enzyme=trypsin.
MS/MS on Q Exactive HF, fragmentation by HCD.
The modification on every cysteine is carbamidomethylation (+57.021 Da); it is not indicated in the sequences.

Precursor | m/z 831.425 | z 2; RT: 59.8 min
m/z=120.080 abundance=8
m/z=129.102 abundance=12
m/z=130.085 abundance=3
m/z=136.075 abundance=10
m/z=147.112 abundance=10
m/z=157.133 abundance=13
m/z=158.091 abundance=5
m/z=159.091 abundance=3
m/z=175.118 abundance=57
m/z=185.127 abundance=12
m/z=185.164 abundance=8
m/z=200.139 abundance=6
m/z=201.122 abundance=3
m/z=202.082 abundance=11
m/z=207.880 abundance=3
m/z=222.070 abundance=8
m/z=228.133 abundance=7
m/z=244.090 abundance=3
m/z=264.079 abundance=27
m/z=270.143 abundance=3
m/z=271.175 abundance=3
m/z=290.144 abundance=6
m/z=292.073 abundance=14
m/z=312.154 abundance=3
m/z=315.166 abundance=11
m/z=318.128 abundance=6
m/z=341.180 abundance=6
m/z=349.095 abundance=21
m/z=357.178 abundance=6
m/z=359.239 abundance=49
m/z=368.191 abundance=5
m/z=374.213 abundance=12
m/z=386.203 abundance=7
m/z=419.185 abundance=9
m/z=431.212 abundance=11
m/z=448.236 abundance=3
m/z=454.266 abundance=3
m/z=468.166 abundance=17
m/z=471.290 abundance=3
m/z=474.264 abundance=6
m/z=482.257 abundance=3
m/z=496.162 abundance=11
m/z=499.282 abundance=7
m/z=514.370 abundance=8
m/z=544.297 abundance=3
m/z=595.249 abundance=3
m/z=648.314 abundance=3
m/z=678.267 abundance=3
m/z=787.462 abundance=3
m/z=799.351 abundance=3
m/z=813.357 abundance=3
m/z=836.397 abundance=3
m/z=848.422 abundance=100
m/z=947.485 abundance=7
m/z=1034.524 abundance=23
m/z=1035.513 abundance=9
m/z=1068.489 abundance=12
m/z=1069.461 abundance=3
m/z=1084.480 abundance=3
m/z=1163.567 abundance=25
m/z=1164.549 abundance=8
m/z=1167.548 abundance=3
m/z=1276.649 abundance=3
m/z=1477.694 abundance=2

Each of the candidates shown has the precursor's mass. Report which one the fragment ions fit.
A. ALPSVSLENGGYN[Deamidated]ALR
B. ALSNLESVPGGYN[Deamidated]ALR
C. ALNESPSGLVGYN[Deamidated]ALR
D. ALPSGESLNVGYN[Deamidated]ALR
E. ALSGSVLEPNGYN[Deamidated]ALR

B, ALSNLESVPGGYN[Deamidated]ALR. b and y ions that find a matching peak: 4 for A, 11 for B, 5 for C, 4 for D and 4 for E.

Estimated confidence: confident
Matched peaks: 848.422 [y8], 175.118 [y1], 359.239 [y3], 1163.567 [y11], 1034.524 [y10], 157.133 [a2], 185.127 [b2], 202.082 [SN internal], 315.166 [LSN internal], 136.075 [Y immonium], 386.203 [b4], 228.133 [NL internal], 947.485 [y9], 499.282 [b5], 474.264 [y4], 341.180 [SVPG internal], 200.139 [NL-CO internal], 357.178 [NLE internal], 368.191 [b4-H2O], 158.091 [y1-NH3], 482.257 [b5-NH3], 201.122 [LS internal], 1276.649 [y12], 471.290 [a5], 271.175 [y2-NH3]